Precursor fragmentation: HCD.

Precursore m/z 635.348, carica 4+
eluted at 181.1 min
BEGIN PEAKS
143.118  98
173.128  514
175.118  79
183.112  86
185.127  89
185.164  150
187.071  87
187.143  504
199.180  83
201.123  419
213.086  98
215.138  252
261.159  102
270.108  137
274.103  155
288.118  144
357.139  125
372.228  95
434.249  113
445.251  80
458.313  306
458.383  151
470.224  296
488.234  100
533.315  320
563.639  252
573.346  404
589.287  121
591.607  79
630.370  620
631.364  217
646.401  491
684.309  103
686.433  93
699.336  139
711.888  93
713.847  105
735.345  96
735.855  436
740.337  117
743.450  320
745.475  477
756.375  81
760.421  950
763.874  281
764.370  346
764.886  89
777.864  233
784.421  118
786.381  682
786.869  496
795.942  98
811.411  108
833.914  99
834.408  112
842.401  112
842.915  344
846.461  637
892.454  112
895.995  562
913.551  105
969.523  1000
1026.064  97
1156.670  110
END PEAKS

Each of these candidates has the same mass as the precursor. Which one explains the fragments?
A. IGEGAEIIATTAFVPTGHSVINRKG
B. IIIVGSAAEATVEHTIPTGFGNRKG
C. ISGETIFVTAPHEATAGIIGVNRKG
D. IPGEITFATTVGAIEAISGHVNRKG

ISGETIFVTAPHEATAGIIGVNRKG, candidate C. Totals of matched b and y ions: 1 for A, 0 for B, 15 for C and 1 for D.

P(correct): 0.99
Peak assignments: 173.128 is a2, 183.112 is b2-H2O, 187.071 is int GE, 187.143 is int TI-CO, 201.123 is b2, 215.138 is int TI, 261.159 is int IF, 270.108 is int GET-H2O, 274.103 is int SGE, 288.118 is int GET, 372.228 is y7 2+, 470.224 is b5-H2O, 488.234 is b5, 573.346 is y5, 630.370 is y6, 711.888 is y14 2+, 743.450 is y7, 760.421 is y15 2+, 795.942 is y16 2+, 846.461 is y17 2+, 895.995 is y18 2+, 913.551 is y9, 969.523 is y19 2+, 1026.064 is y20 2+, 1156.670 is y12